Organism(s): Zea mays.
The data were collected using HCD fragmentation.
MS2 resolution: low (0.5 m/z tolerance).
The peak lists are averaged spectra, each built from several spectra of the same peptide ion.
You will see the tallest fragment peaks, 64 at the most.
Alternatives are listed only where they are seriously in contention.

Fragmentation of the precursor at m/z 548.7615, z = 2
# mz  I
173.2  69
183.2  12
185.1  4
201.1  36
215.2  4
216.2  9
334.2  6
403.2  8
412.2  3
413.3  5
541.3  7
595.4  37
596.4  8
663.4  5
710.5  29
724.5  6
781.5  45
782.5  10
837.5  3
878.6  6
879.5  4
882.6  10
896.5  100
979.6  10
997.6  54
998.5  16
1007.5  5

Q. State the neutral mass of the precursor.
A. 1095.508 Da, which is the difference m/z − 1.00728 multiplied by 2.

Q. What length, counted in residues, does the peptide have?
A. Peptide length = 10 residues.

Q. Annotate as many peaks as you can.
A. 173.2 is a2, 183.2 is b2-H2O, 201.1 is b2, 216.2 is y2-H2O, 595.4 is y5, 596.4 is y5 iso1, 710.5 is y6, 781.5 is y7, 782.5 is y7 iso1, 878.6 is y8-H2O, 896.5 is y8, 979.6 is y9-H2O, 997.6 is y9, 998.5 is y9 iso1

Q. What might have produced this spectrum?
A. VTDADFVDSK - very high, 99%

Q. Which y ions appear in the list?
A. y5, y6, y7, y8 and y9.

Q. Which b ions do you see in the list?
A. b2.

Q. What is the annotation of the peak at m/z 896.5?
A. At m/z 896.5: y8, corresponding to the last 8 residues (DADFVDSK), charge 1+.